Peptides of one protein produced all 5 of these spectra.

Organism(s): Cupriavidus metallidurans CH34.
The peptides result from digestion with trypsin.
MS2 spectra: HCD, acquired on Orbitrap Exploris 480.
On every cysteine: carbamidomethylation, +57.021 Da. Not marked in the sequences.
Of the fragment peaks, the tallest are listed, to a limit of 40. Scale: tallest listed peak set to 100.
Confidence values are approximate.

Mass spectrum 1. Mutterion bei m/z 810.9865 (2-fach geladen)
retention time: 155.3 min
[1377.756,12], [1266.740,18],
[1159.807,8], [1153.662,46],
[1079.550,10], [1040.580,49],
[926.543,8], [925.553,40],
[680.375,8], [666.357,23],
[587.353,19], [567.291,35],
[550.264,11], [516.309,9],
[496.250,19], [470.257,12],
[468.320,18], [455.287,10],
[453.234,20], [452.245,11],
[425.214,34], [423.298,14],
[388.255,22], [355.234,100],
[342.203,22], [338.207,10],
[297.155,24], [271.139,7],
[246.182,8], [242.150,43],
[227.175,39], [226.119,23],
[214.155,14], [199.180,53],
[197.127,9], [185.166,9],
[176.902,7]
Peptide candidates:
  ILQLLDLPQAQAAVK (99%)
Peak annotations: 199.18 = a2, 214.16 = int. LQ-CO, 226.12 = int. PQ, 227.18 = b2, 242.15 = int. LQ, 246.18 = y2, 271.14 = int. AQA, 297.16 = int. PQA, 338.21 = b3-NH3, 342.20 = int. LLD, 355.23 = b3, 388.26 = y4, 425.21 = int. PQAQ, 455.29 = int. LLDL, 468.32 = b4, 496.25 = int. PQAQA, 516.31 = y5, 567.29 = int. PQAQAA, 587.35 = y6, 925.55 = y9, 1040.58 = y10, 1153.66 = y11, 1266.74 = y12, 1377.76 = y13-NH3

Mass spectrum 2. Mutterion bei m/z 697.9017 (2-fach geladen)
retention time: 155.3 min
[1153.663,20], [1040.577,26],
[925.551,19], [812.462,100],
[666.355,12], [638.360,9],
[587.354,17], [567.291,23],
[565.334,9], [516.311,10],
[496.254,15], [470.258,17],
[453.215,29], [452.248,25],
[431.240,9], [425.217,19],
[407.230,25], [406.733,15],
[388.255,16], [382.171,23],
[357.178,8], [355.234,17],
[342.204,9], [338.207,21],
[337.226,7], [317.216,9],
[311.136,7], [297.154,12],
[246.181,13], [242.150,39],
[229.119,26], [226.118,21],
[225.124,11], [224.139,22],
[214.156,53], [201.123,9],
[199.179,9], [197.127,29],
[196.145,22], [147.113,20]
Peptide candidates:
  QLLDLPQAQAAVK (99%)
Peak annotations: 147.11 = y1, 201.12 = int. LD-CO, 214.16 = a2, 224.14 = b2-H2O, 225.12 = b2-NH3, 226.12 = int. PQ, 229.12 = int. LD, 242.15 = b2, 246.18 = y2, 297.15 = int. PQA, 317.22 = y3, 337.23 = b3-H2O, 338.21 = b3-NH3, 342.20 = int. LLD, 355.23 = b3, 388.26 = y4, 406.73 = y8++, 425.22 = int. PQAQ, 452.25 = b4-H2O, 470.26 = b4, 496.25 = int. PQAQA, 516.31 = y5, 565.33 = b5-H2O, 567.29 = int. PQAQAA, 587.35 = y6, 812.46 = y8, 925.55 = y9, 1040.58 = y10, 1153.66 = y11

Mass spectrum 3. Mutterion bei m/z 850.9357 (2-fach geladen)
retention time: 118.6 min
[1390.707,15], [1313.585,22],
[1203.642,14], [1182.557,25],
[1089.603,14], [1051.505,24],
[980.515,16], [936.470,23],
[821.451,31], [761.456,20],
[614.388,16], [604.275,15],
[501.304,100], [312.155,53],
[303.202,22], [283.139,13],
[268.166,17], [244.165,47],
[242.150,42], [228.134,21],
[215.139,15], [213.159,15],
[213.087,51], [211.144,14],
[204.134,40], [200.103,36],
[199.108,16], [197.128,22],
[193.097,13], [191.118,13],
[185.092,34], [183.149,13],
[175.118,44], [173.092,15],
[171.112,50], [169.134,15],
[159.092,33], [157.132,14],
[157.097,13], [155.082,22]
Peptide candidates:
  DPVWNNDVFLPTVGK (99%)
Peak annotations: 157.10 = int. VG, 159.09 = imm(W), 169.13 = int. PV-CO, 171.11 = int. PT-CO, 183.15 = int. LP-CO, 185.09 = a2, 197.13 = int. PV, 199.11 = int. PT, 204.13 = y2, 211.14 = int. LP, 213.09 = b2, 303.20 = y3, 312.16 = b3, 501.30 = y5, 614.39 = y6, 761.46 = y7, 1089.60 = y10, 1182.56 = b10-H2O, 1203.64 = y11

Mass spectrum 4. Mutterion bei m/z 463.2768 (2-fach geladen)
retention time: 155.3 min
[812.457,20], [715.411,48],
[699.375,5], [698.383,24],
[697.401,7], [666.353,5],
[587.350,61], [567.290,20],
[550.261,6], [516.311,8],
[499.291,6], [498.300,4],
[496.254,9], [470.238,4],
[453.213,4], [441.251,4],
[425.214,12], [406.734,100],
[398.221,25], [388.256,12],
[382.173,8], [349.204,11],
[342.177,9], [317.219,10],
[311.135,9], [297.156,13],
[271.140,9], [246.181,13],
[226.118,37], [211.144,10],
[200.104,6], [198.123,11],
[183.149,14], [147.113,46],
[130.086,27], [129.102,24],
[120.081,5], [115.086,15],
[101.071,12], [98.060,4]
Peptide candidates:
  LPQAQAAVK (99%)
Peak annotations: 101.07 = imm(Q), 129.10 = y1-H2O, 130.09 = y1-NH3, 147.11 = y1, 183.15 = a2, 198.12 = int. PQ-CO, 200.10 = int. QA, 211.14 = b2, 226.12 = int. PQ, 246.18 = y2, 271.14 = int. AQA, 297.16 = int. PQA, 317.22 = y3, 342.18 = int. AQAA, 388.26 = y4, 398.22 = y8-NH3++, 406.73 = y8++, 425.21 = int. PQAQ, 496.25 = int. PQAQA, 499.29 = y5-NH3, 516.31 = y5, 567.29 = int. PQAQAA, 587.35 = y6, 698.38 = y7-NH3, 715.41 = y7, 812.46 = y8

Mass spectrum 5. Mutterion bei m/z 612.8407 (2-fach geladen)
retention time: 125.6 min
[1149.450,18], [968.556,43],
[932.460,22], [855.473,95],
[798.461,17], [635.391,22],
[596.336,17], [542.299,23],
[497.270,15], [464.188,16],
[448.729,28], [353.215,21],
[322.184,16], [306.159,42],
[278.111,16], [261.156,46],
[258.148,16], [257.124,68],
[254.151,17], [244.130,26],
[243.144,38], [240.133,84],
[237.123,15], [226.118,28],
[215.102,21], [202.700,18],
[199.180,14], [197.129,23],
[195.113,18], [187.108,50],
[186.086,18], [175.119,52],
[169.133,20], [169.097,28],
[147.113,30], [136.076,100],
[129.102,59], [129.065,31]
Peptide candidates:
  AGQIGYSLLFR (99%)
Peak annotations: 129.07 = b2, 136.08 = imm(Y), 175.12 = y1, 257.12 = b3, 322.18 = y2, 635.39 = y5, 798.46 = y6, 855.47 = y7, 968.56 = y8

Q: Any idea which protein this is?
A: Malate dehydrogenase (mdh, Q1LKG0).

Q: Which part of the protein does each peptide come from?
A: AGQIGYSLLFR (14-24), ILQLLDLPQAQAAVK (38-52), QLLDLPQAQAAVK (40-52), LPQAQAAVK (44-52), DPVWNNDVFLPTVGK (212-226).

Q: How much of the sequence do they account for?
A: 13% (41 of 327 residues).